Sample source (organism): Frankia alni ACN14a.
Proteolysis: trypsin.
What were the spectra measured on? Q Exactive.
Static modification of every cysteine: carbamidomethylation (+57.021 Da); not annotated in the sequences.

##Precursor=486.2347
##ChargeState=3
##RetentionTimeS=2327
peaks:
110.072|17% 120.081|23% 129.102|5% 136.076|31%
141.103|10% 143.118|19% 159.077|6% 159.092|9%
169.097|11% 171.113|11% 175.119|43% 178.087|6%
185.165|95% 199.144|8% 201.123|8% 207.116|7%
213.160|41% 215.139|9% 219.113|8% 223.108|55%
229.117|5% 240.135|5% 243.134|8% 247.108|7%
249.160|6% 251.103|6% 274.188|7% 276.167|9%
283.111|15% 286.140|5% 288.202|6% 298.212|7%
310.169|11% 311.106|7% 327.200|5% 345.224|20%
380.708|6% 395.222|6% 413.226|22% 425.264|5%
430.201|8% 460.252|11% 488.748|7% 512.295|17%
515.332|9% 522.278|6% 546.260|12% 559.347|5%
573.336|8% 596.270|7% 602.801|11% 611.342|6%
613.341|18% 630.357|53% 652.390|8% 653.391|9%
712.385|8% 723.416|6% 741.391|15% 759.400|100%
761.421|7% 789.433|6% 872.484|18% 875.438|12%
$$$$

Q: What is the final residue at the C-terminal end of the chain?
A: Arginine, i.e. R.

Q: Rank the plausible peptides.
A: M(ox)YTGLDFTVHTR (0.99)

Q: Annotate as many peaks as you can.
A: 175.119: y1; 276.167: y2; 413.226: y3; 207.116: y3++; 512.295: y4; 613.341: y5; 380.708: y6++; 875.438: y7; 311.106: b2; 247.108: b2-CH4SO; 283.111: a2; 286.140: int. GLD; 110.072: Imm-H; 120.081: Imm-F; 136.076: Imm-Y
Further peaks fit a co-eluting peptide: VLEGLDAVR/2 at m/z 486.28, with 213.160: b2; 274.188: y2; 345.224: y3; 460.252: y4; 573.336: y5; 630.357: y6; 759.400: y7; 872.484: y8